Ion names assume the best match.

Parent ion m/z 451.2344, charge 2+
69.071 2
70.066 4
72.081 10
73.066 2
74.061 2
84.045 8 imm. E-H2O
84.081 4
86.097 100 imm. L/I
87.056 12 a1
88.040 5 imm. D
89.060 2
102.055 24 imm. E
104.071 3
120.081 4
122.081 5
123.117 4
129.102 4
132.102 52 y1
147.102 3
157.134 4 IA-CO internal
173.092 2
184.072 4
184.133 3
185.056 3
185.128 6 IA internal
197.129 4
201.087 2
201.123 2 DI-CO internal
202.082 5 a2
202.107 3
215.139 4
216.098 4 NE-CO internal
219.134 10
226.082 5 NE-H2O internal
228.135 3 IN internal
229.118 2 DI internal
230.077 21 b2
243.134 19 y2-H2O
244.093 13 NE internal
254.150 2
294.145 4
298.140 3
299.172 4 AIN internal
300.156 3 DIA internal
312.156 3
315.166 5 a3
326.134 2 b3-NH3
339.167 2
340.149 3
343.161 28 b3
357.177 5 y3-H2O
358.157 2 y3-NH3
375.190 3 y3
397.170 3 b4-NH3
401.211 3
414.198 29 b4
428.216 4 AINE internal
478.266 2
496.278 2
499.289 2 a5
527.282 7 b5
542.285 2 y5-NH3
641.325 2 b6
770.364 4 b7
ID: NDIAINEL - confident
Molecular formula: C38H64N10O15
Theoretical neutral mass: 900.4553 Da
Error: -1.1 ppm
Share of listed intensity explained: 78%
Bond coverage: 6 of 7
Protein: 26S proteasome non-ATPase regulatory subunit 7 (PSMD7, P51665)
Residues: 104-111
Neutral mass: 900.454 Da
Residues whose order the peaks leave open: N1-D2

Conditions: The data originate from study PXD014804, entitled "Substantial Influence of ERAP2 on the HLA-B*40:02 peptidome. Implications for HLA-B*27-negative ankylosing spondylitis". The sample was sourced from Homo sapiens. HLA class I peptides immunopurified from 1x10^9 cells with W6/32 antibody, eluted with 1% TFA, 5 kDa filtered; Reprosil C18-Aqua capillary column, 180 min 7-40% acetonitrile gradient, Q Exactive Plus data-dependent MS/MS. Sample conditions: strain: HMy2.C1R transfected with HLA-B*40:02; material: B lymphoblastoid cells; extract: HLA class I-bound peptides (W6/32 immunoaffinity, acid elution). Peptides analyzed as is, no protease digest. The experiment used HCD for fragmentation.